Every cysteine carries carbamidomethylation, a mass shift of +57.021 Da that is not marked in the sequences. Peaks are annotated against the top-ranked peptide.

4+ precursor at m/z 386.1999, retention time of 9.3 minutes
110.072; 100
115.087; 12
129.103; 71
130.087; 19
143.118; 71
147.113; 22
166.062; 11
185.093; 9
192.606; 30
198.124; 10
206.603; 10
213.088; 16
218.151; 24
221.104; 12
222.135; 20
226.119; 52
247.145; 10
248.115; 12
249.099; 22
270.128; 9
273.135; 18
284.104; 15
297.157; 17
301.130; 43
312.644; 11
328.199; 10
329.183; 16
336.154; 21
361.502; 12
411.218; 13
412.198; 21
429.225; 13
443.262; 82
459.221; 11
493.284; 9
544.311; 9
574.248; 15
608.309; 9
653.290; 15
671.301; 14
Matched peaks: y1 +K at 147.113, y2 +A at 218.151, y4 +PQ at 443.262, y4++ at 222.135, b3 +KYH at 429.225, y1-H2O at 129.103, y1-NH3 at 130.087, y3-H2O at 328.199, y3-NH3 at 329.183, b3-H2O at 411.218, b3-NH3 at 412.198, b3-NH3++ at 206.603, b5-NH3++ at 312.644, int PQA at 297.157, int DTNK at 459.221, int PDTNKD at 671.301, imm. H at 110.072
Candidate: KYHPDTNKDPQAK (90%)
Modified residues: none
Molecular formula: C67H104N20O22
Theoretical neutral mass: 1540.7634 Da
Explained intensity: 52%
Backbone bonds with an ion: 4 of 12
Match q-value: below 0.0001
Source protein: DnaJ homolog 1, mitochondrial (FUG_LOCUS350226, A0A2H3FD43)
Taxon: Gibberella zeae

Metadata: Derived from Fusarium graminearum. Stress granule-enriched fraction separated by SDS-PAGE; bands excised and trypsin digested; EASY-nLC-1000 with PepMap C18, 90 min gradient; Q Exactive, positive mode, data-dependent top-10 HCD. The sample: extract: stress granule-enriched fraction. The peptides result from digestion with trypsin. Acquired on Q Exactive.